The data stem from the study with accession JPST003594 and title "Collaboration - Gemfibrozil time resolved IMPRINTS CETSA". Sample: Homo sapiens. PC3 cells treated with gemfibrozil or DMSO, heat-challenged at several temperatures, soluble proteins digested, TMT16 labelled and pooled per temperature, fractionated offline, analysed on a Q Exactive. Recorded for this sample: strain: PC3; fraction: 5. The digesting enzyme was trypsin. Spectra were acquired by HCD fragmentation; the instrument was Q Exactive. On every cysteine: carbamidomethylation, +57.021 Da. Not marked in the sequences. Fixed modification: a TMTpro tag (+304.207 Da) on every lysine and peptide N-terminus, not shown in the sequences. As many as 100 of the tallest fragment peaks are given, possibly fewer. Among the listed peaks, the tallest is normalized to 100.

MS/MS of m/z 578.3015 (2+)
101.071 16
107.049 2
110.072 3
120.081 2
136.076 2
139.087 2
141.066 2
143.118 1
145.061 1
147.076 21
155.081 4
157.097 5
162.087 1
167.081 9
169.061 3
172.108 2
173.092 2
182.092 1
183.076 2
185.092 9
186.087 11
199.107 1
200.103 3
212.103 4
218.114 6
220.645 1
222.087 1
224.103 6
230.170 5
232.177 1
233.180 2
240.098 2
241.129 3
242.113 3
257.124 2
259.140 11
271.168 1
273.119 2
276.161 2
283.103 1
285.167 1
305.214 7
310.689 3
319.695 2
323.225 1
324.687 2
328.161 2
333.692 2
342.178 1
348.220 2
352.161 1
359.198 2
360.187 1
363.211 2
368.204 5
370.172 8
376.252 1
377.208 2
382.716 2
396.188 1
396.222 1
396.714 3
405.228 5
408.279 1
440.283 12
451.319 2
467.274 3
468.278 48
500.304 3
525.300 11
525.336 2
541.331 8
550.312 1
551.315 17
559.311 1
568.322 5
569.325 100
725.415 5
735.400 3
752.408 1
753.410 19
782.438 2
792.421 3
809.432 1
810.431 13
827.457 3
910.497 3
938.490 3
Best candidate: YTPSGQAGA 0.99
Modifications: only the fixed ones
Molecular formula: C44[13C]7H79N11[15N]2O17
Calculated monoisotopic mass: 1154.5892 Da
Bond coverage: 6 of 8
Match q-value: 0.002
Protein: Fructose-bisphosphate aldolase A (ALDOA, P04075)
Protein positions: 343-351
Species: Homo sapiens
Neutral mass: 1154.588 Da
Fragment assignments: 101.071 imm. Q; 136.076 imm. Y; 145.061 int. SG; 147.076 y2; 157.097 int. PS-CO; 167.081 int. PS-H2O; 185.092 int. PS; 186.087 int. GQ; 199.107 int. TP; 200.103 y3-H2O; 218.114 y3; 224.103 int. PSG-H2O; 242.113 int. PSG; 257.124 int. GQA; 273.119 int. SGQ; 305.214 intact tag; 328.161 y4-H2O; 370.172 int. PSGQ; 440.283 a1; 468.278 b1; 541.331 a2; 551.315 b2-H2O; 569.325 b2; 725.415 a4; 735.400 b4-H2O; 753.410 b4; 782.438 a5; 792.421 b5-H2O; 810.431 b5; 910.497 a6; 938.490 b6